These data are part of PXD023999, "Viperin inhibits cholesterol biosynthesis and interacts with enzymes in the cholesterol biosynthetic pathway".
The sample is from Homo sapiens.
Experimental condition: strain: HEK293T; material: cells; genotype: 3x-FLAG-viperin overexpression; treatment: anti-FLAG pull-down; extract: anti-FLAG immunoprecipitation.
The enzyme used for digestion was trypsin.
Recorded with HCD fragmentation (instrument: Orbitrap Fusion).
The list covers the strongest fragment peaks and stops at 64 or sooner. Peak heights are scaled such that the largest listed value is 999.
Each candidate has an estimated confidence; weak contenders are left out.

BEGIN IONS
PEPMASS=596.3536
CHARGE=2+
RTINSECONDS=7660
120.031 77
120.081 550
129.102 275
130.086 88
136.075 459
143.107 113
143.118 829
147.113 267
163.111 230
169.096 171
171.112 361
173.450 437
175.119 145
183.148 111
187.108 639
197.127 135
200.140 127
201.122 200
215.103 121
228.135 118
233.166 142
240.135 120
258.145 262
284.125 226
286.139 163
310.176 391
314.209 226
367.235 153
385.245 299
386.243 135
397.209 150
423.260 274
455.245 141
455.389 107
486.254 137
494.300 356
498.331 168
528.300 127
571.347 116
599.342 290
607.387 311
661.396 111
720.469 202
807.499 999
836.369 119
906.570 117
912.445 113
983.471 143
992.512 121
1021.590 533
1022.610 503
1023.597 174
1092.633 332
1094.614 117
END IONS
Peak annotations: y7 807.499, a2 143.118, VS internal 187.108, y9 1021.590, immonium Y 136.075, y2 310.176, b2 171.112, y4 494.300, y10 1092.633, y5 607.387, SLLA internal 385.245, y1-18 129.102, y3 423.260, y1 147.113, a3 258.145, SLL internal 314.209, y6 720.469, SL internal 201.122, VS-18 internal 169.096, b3 286.139, N[Deamidated]V internal 215.103, y8 906.570, y1-17 130.086
Sequences that fit:
- VAN[Deamidated]VSLLALYK (prob. 99%)
Molecular formula: C56H94N12O16; Theoretical neutral mass: 1190.6911 Da; Share of listed intensity explained: 59%; Cleavages seen: 10 of 10; Protein's organism: Homo sapiens; Observed mass: 1190.693 Da; Stretches of unproven order: none